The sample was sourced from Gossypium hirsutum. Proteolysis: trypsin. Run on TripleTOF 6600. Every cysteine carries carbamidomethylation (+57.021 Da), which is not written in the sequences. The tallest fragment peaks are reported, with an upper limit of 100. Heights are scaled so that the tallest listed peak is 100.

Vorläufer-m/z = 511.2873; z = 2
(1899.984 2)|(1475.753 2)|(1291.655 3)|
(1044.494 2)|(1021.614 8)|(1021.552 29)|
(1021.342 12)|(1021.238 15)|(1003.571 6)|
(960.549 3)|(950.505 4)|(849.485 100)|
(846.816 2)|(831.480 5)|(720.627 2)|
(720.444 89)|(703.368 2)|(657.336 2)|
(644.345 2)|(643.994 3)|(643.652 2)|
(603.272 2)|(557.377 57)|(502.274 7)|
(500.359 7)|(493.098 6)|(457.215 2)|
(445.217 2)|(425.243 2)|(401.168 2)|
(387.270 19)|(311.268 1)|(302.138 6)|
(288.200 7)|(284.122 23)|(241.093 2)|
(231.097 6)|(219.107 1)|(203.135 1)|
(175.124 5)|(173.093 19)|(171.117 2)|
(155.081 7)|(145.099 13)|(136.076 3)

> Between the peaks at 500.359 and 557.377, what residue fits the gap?
The gap is 57.018, which matches glycine (G), residue mass 57.021.

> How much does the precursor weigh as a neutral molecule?
1020.560 Da, from (m/z − 1.00728) × 2.

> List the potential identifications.
ATEYGIVLR
ID confidence: secure, 99%

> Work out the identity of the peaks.
y2 at 288.20; y3 at 387.27; y4 at 500.36; y5 at 557.38; y6 at 720.44; y7 at 849.49; y7^2 at 425.24; b2 at 173.09; b3 at 302.14; y7-H2O at 831.48; b2-H2O at 155.08; b3-H2O at 284.12; a2 at 145.10; p-H2O^2 at 502.27; int(TE) at 231.10; imm(Y) at 136.08

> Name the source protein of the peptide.
Vicilin-like seed storage protein At2g28490 (LOC107954241, A0A1U8P4G8), residues 395 to 403 (other genes whose proteins hold it: 1).